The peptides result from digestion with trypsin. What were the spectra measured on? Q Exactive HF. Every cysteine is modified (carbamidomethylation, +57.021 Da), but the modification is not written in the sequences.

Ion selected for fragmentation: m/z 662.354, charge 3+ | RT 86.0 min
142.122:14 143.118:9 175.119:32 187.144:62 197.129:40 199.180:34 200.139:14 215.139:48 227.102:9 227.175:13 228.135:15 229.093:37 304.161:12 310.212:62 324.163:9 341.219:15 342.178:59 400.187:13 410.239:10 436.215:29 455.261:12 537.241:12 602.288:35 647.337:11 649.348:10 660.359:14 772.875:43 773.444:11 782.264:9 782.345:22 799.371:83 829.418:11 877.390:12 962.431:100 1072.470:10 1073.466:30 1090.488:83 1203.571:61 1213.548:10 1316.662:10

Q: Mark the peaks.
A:
m/z 175.12: y(1)
m/z 187.14: a(2)
m/z 197.13: b(2)-H2O
m/z 199.18: internal-II-CO
m/z 200.14: internal-IN-CO
m/z 215.14: b(2)
m/z 227.10: internal-PE
m/z 227.18: internal-II
m/z 228.14: internal-IN
m/z 229.09: internal-NN
m/z 310.21: b(3)-H2O
m/z 341.22: internal-IIN
m/z 342.18: internal-INN
m/z 400.19: y(7) 2+
m/z 436.22: y(4)
m/z 455.26: internal-IINN
m/z 537.24: y(9)-NH3 2+
m/z 602.29: y(10) 2+
m/z 772.88: y(13) 2+
m/z 782.35: y(7)-NH3
m/z 799.37: y(7)
m/z 829.42: y(14) 2+
m/z 962.43: y(8)
m/z 1072.47: y(9)-H2O
m/z 1073.47: y(9)-NH3
m/z 1090.49: y(9)
m/z 1203.57: y(10)
m/z 1316.66: y(11)

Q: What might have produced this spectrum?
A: LTIINNLLQYHPESSSR
Conf.: secure, 99%
Probably co-isolated: RIWFGIATAHDFESHDDITEER (4+, m/z 662.06): y(2) 304.16, y(5) 647.34, b(5) 660.36, b(6) 773.44, y(7) 877.39